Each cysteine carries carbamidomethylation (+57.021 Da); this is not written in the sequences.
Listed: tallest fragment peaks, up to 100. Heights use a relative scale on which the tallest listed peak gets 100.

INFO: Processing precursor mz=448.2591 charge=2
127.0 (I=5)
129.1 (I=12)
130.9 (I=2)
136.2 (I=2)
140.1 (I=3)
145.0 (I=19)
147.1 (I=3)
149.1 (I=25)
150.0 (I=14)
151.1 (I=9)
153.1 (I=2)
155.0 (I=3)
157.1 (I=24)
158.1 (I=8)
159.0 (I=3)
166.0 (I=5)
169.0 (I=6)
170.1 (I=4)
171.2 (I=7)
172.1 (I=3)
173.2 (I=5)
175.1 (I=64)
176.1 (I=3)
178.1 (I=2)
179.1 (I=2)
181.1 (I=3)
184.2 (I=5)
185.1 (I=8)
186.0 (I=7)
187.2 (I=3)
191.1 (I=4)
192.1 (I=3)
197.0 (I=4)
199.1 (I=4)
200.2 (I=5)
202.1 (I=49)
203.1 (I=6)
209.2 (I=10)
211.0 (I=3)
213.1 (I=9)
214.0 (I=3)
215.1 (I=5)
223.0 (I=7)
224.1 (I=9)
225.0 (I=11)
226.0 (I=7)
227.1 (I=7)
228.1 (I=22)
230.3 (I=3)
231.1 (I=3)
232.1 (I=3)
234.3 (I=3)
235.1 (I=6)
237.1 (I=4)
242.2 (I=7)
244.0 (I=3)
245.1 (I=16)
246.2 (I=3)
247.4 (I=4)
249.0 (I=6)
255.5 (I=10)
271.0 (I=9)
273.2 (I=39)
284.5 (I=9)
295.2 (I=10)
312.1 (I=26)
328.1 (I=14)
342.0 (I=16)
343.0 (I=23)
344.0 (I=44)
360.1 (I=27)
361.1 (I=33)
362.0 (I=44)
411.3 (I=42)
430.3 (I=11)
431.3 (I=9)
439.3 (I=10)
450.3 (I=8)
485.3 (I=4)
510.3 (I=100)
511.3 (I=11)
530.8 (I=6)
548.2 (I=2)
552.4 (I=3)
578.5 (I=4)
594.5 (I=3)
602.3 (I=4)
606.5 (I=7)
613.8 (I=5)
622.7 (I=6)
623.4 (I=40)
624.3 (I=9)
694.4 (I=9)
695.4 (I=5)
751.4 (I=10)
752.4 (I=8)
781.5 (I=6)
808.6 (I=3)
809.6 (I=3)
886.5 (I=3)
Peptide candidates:
1. SGGAIVVHR (0.99)
Monoisotopic mass: 894.5035 Da; Share of listed intensity explained: 44%; Measured neutral mass: 894.504 Da; Order not shown by the fragments: S1-G2
Ions assigned: y4 = 510.3; y1 = 175.1; b3 = 202.1; y3 = 411.3; y5 = 623.4; b4 = 273.2; y2 = 312.1; y1-H2O = 157.1; b2 = 145.0; a4 = 245.1; y4 M+1 = 511.3; y2-NH3 = 295.2; precursor-H2O++ = 439.3; y7 = 751.4; y6 = 694.4; y5 M+1 = 624.3; y6 M+1 = 695.4; b2-H2O = 127.0; b6 = 485.3

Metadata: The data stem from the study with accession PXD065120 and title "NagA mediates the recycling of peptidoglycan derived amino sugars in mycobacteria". Sampled organism(s): Mycolicibacterium smegmatis. Sample conditions: material: whole cells; medium: Middlebrook 7H9; time: mid-exponential phase (OD600 0.8); genotype: wild type. Digest: trypsin. For these measurements the instrument was Orbitrap Fusion. Fragments were measured at unit resolution, so match them within 0.5 m/z.